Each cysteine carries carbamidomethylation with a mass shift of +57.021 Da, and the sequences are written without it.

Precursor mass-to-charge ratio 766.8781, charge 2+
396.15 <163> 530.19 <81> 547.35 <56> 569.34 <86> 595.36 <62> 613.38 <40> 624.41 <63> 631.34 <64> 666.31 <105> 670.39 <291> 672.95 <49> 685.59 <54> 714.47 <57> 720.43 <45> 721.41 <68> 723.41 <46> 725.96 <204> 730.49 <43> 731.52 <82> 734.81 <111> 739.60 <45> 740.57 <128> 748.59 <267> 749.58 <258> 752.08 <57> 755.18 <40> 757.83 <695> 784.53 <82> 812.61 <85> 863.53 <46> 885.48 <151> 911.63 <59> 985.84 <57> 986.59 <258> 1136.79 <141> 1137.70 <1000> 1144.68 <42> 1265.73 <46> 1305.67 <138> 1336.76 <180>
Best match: QVDGFTTNPSLM[Oxidation]AK[Label:13C(6)15N(2)]
Assignment confidence: 90%
PTMs: oxidation on M12 and a heavy SILAC label on K14
Share of listed intensity explained: 36%
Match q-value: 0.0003
Source protein: Transaldolase (NWMN_1672, A0A0H3K955)
Protein's organism: Staphylococcus aureus
Measured neutral mass: 1531.742 Da
Residues the ladder does not order: Q1-V2, D3-F5, P9-K14
Explained peaks:
530.19: b5-NH3
547.35: b5
631.34: b6-NH3
670.39: y6
721.41: a7
731.52: b7-H2O
757.83: precursor-H2O++
784.53: y7
863.53: b8
885.48: y8
986.59: y9
1305.67: y12

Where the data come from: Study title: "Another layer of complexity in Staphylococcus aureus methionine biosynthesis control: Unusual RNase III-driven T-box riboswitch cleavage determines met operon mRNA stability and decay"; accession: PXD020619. The sample was sourced from Staphylococcus aureus subsp. aureus str. Newman. The digesting enzyme was trypsin. The method of fragmentation was CID. Expect fragment mass errors of up to 0.5 m/z.